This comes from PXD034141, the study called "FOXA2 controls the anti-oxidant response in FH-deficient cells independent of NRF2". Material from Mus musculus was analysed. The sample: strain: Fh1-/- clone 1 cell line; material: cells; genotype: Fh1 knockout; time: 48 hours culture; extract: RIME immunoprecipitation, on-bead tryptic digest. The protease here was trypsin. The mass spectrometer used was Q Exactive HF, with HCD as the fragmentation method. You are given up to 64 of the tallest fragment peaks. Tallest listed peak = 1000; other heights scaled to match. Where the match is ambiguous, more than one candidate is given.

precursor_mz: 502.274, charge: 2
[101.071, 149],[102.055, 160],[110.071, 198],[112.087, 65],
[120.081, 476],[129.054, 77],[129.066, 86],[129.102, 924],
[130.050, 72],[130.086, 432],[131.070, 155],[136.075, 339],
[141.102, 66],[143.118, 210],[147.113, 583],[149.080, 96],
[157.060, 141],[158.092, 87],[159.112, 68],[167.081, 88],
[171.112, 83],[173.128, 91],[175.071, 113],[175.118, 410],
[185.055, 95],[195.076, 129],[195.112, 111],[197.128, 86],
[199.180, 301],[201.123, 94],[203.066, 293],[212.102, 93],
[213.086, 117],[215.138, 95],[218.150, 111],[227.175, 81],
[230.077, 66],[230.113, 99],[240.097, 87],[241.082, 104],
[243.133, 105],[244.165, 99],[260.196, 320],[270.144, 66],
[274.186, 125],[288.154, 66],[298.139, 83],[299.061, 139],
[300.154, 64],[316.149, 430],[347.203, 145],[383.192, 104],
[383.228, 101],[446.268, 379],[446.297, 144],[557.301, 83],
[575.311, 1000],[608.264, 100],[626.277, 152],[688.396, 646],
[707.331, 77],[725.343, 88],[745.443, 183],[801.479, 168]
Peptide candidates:
#1 SDLIEVATR (near certain)
PTMs: none; Bonds covered: 6 of 8; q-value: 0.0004; Protein: Tyrosine-protein kinase BAZ1B (Baz1b, Q9Z277); Residues: 1057-1065; Taxon: Mus musculus; Measured neutral mass: 1002.533 Da
Marked peaks:
y5	575.311
y6	688.396
b3	316.149
y1	175.118
y4	446.268
b2	203.066
y7	801.479
immonium E	102.055
y3	347.203
a2	175.071
b2-18	185.055
y1-17	158.092
y5-18	557.301
b3-18	298.139
a3	288.154
immonium R-17	112.087
int(EVA)	300.154